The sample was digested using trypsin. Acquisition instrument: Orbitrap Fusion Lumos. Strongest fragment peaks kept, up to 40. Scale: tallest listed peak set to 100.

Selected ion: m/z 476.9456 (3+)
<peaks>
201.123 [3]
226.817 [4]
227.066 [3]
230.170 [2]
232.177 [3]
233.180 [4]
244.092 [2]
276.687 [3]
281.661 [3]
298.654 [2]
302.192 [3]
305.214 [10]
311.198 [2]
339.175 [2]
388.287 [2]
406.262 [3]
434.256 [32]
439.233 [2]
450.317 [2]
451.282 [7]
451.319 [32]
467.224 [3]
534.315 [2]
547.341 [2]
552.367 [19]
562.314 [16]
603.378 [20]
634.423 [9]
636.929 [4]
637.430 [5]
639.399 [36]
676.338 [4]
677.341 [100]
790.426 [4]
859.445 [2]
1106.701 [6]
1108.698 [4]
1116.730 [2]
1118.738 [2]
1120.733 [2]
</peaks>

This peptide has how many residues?
The peptide has 7 residues.

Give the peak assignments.
451.319 is y1 +K(tmtpro); 552.367 is y2 +T; 276.687 is y2++; 639.399 is y3 +S; 434.256 is b1 +(tmtpro)-E; 562.314 is b2 +Q; 677.341 is b3 +D; 790.426 is b4 +I; 311.198 is y3-H2O++; 859.445 is b5-H2O; 406.262 is a1; 534.315 is a2; 201.123 is int IS; 244.092 is int QD; 305.214 is cleaved tag

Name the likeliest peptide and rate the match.
(tmtpro)-EQDISTK(tmtpro)
Estimated probability: 99%

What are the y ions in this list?
y1, y2 and y3.